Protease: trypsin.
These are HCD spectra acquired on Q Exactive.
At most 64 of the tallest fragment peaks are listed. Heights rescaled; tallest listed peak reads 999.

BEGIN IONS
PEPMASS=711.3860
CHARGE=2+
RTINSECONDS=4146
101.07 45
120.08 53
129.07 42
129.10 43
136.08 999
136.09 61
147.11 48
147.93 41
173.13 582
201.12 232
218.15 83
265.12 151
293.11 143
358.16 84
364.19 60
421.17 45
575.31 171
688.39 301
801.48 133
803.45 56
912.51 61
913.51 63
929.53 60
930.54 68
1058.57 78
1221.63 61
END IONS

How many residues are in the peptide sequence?
It contains 12 residues.

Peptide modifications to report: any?
Nope.

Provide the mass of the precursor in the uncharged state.
The neutral mass is 1420.757 Da, from (m/z − 1.00728) × 2.

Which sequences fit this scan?
SLYEQIIEDIAK
ID confidence: very high, 99%

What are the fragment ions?
y1 = 147.11; y2 = 218.15; y5 = 575.31; y6 = 688.39; y7 = 801.48; y8 = 929.53; y9 = 1058.57; y10 = 1221.63; b2 = 201.12; b3 = 364.19; y1-18 = 129.10; y8-17 = 912.51; a2 = 173.13; int. YE-28 = 265.12; int. YE = 293.11; int. IED = 358.16; int. YEQ = 421.17; Q immonium = 101.07; Y immonium = 136.08; y8-17 M+1 = 913.51; y8 M+1 = 930.54

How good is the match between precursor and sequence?
Referenced to the computed m/z of 711.3798, the error is +8.8 ppm.

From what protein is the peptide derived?
Peptidase S49 domain-containing protein (DDB_G0278333, Q54YA6), residues 232 to 243.

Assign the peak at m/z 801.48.
That's y7 at m/z 801.48, in other words the last 7 residues (IIEDIAK), charge 1+.